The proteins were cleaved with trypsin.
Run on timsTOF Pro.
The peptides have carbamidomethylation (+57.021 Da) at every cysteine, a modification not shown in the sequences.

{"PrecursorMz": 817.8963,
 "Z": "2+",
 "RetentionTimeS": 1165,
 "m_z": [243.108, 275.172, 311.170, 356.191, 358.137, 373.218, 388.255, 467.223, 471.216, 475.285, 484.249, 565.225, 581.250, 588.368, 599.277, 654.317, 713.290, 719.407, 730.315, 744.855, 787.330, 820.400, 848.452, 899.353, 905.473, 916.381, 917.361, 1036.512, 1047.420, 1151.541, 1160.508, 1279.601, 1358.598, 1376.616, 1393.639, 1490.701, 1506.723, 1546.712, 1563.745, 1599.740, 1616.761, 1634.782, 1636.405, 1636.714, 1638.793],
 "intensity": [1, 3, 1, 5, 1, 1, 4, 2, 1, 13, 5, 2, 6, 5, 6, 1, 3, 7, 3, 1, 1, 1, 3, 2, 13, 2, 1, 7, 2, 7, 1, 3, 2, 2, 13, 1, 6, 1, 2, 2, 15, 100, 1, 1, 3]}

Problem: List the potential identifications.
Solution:
  AGLNQDMGEMLSLQK (firm, 99%)

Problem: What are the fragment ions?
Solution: 243.108 = NQ internal; 275.172 = y2; 356.191 = b4; 358.137 = NQD internal; 388.255 = y3; 467.223 = b5-NH3; 471.216 = LNQD internal; 475.285 = y4; 484.249 = b5; 588.368 = y5; 599.277 = b6; 713.290 = b7-NH3; 719.407 = y6; 730.315 = b7; 744.855 = y13-H2O++; 787.330 = b8; 848.452 = y7; 899.353 = b9-NH3; 905.473 = y8; 916.381 = b9; 1036.512 = y9; 1047.420 = b10; 1151.541 = y10; 1160.508 = b11; 1279.601 = y11; 1376.616 = y12-NH3; 1393.639 = y12; 1506.723 = y13; 1546.712 = y14-NH3; 1563.745 = y14; 1634.782 = p

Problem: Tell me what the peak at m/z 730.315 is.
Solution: m/z 730.315 is assigned as b7, that is, the first 7 residues (AGLNQDM), charge 1+.

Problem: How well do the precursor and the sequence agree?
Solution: The deviation from the calculated m/z of 817.8975 is -1.4 ppm.

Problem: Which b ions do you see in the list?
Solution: b4, b5, b6, b7, b8, b9, b10 and b11.